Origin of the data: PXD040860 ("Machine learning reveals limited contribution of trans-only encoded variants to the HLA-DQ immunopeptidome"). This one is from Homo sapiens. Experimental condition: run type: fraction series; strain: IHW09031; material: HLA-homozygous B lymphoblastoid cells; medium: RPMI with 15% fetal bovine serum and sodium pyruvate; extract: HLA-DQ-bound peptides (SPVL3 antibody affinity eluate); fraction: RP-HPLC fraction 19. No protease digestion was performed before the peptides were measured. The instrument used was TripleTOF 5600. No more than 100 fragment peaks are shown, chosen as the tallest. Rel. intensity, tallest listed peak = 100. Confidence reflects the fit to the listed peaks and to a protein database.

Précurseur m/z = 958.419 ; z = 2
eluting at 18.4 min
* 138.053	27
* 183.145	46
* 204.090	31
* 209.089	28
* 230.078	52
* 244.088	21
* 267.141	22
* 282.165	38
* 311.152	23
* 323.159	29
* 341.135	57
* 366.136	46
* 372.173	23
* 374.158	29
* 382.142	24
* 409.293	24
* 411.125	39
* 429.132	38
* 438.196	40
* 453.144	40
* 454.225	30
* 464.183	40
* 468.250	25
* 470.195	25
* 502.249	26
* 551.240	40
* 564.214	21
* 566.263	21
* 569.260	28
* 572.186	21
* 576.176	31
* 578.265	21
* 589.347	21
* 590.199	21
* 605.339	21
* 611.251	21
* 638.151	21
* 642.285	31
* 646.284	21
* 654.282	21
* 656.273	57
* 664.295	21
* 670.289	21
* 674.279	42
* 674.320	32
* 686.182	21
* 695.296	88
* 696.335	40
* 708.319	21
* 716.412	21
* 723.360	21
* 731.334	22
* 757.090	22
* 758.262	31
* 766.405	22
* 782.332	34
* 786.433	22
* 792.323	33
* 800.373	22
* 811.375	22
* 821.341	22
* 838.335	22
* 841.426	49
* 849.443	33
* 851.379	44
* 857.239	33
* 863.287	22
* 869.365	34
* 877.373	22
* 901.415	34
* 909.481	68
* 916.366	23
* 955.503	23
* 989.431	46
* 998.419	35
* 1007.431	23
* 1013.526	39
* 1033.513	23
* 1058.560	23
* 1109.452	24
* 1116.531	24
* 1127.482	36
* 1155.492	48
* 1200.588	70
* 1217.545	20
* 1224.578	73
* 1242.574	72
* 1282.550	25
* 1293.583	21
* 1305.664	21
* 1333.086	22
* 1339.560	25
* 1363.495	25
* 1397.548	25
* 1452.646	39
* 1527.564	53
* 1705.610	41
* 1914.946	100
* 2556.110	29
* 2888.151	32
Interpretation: FPEPPQDQESSPIENDS (90%)
Elemental formula: C81H118N20O34
Calculated mass: 1914.8119 Da
Explained intensity: 13%
Backbone bonds with an ion: 7 of 16
Protein's organism: Homo sapiens
Order not shown by the fragments: F1-E3, P4-Q6, Q8-S10, E14-S17
Annotated peaks: 1242.574 is b11; 656.273 is y6-H2O; 1155.492 is b10; 674.279 is y6; 696.335 is b6; 1452.646 is b13; 1127.482 is a10; 374.158 is b3; 1339.560 is b12; 811.375 is b7